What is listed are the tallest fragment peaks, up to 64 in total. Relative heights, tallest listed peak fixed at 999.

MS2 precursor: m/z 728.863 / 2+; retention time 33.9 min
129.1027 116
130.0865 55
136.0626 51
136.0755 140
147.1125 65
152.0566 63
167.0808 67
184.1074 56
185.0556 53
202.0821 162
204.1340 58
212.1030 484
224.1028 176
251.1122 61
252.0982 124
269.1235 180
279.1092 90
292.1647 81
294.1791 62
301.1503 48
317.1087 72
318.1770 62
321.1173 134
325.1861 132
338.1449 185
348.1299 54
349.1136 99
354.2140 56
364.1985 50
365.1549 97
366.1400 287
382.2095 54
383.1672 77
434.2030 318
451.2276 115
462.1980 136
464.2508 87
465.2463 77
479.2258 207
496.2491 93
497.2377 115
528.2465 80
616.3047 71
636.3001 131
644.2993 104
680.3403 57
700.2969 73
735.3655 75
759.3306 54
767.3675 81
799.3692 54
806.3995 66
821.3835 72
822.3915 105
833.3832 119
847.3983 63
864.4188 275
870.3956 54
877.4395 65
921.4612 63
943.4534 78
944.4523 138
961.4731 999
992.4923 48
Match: NGPNLPPSSQFNGK, 95%
Molecular formula: C63H97N19O21
Bonds covered: 10 of 13
Neutral mass: 1455.711 Da
Explained peaks:
129.1027 116 y1-18
130.0865 55 y1-17
136.0626 51 none
136.0755 140 none
147.1125 65 y1
152.0566 63 none
167.0808 67 none
184.1074 56 PN-28 internal
185.0556 53 none
202.0821 162 none
204.1340 58 y2
212.1030 484 PN internal
224.1028 176 none
251.1122 61 b3-18
252.0982 124 b3-17
269.1235 180 b3
279.1092 90 none
292.1647 81 none
294.1791 62 none
301.1503 48 y3-17
317.1087 72 none
318.1770 62 y3
321.1173 134 none
325.1861 132 PNL internal
338.1449 185 none
348.1299 54 none
349.1136 99 none
354.2140 56 none
364.1985 50 none
365.1549 97 b4-18
366.1400 287 b4-17
382.2095 54 GPNL internal
383.1672 77 b4
434.2030 318 none
451.2276 115 none
462.1980 136 none
464.2508 87 none
465.2463 77 y4
479.2258 207 b5-17
496.2491 93 b5
497.2377 115 PPSSQ internal
528.2465 80 none
616.3047 71 none
636.3001 131 none
644.2993 104 PPSSQF internal
680.3403 57 y6
700.2969 73 none
735.3655 75 none
759.3306 54 none
767.3675 81 y7
799.3692 54 none
806.3995 66 none
821.3835 72 none
822.3915 105 none
833.3832 119 none
847.3983 63 b9-17
864.4188 275 b9
870.3956 54 none
877.4395 65 none
921.4612 63 none
943.4534 78 y9-18
944.4523 138 y9-17
961.4731 999 y9
992.4923 48 none
Another precursor seems to contribute: NSDAEAAVGDSM(+15.99)FK/2 at m/z 729.31, with b2 202.0821, y2 294.1791, b3 317.1087, y4 528.2465, y6 700.2969, y7 799.3692

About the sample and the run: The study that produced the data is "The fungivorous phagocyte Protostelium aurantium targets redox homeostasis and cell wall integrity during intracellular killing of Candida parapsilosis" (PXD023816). Species listed for the study: Lodderomyces parapsilosis and Planoprotostelium fungivorum. Sample conditions: material: amoeba trophozoite cytoplasmic granules; medium: 2 mM phosphate buffer with Candida parapsilosis as food; extract: 2% acetic acid extract of membrane pellet, 10 kDa concentrated. The protease used was trypsin. Tandem mass spectra were obtained on Q Exactive HF.